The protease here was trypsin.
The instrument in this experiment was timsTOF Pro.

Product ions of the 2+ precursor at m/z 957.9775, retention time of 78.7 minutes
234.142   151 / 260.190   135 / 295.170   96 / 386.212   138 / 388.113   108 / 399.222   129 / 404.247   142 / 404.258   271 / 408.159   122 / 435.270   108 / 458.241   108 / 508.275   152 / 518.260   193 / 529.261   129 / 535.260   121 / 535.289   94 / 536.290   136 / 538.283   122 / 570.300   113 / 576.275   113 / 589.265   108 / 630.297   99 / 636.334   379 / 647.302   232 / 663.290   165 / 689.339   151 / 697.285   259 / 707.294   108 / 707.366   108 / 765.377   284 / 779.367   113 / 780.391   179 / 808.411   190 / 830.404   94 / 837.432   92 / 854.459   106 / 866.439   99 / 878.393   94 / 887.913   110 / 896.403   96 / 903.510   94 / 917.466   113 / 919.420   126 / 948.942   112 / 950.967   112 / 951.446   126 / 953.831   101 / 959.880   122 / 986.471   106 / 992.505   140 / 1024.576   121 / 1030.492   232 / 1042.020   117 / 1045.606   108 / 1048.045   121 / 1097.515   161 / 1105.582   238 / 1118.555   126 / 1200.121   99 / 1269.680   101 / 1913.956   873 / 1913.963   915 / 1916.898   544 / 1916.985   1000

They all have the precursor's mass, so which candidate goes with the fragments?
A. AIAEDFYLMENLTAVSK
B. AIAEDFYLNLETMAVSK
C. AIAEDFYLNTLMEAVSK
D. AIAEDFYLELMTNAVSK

The answer is B.

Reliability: high
Fragment matches: 234.142 [y2], 404.247 [y4], 535.289 [y5], 636.334 [y6], 765.377 [y7], 992.505 [y9], 1105.582 [y10], 830.404 [y14++], 647.302 [b6], 518.260 [y5-NH3]